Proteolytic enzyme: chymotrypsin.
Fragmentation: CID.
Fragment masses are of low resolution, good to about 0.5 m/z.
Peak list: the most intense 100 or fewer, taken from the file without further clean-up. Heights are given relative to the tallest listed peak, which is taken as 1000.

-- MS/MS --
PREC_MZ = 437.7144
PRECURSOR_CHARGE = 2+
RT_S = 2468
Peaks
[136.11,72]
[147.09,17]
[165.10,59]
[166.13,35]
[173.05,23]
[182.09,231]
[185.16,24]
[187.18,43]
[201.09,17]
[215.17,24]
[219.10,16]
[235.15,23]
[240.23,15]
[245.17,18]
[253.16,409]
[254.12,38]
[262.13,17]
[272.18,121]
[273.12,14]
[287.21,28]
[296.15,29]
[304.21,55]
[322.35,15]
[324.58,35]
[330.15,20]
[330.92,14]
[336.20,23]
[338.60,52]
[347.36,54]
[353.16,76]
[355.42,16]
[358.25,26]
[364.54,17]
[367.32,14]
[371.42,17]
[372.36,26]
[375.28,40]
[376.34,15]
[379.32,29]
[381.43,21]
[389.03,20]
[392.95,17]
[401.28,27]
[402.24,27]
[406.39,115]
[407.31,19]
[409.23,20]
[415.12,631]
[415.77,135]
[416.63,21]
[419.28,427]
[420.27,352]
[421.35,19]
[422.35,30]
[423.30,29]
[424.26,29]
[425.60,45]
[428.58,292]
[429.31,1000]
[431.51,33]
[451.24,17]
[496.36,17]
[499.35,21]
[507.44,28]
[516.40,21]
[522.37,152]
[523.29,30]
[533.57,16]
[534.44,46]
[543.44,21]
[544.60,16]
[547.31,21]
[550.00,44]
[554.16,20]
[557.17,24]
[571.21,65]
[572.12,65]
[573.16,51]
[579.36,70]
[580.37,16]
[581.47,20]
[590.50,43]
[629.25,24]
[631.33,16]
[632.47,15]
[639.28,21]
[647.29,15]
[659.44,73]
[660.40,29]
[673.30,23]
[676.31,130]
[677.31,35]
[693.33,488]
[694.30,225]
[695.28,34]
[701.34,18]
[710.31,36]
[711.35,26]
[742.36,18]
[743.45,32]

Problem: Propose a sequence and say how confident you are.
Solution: FRFAGNY (0.99)

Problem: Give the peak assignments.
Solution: 182.09 [y1]; 296.15 [y2]; 353.16 [y3]; 571.21 [y5]; 304.21 [b2]; 522.37 [b4]; 579.36 [b5]; 693.33 [b6]; 710.31 [y6-17]; 287.21 [b2-17]; 676.31 [b6-17]; 428.58 [parent-18^2]; 136.11 [imm(Y)]; 523.29 [b4 M+1]; 580.37 [b5 M+1]; 677.31 [b6-17 M+1]; 694.30 [b6 M+1]

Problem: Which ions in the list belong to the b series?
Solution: b2, b4, b5 and b6.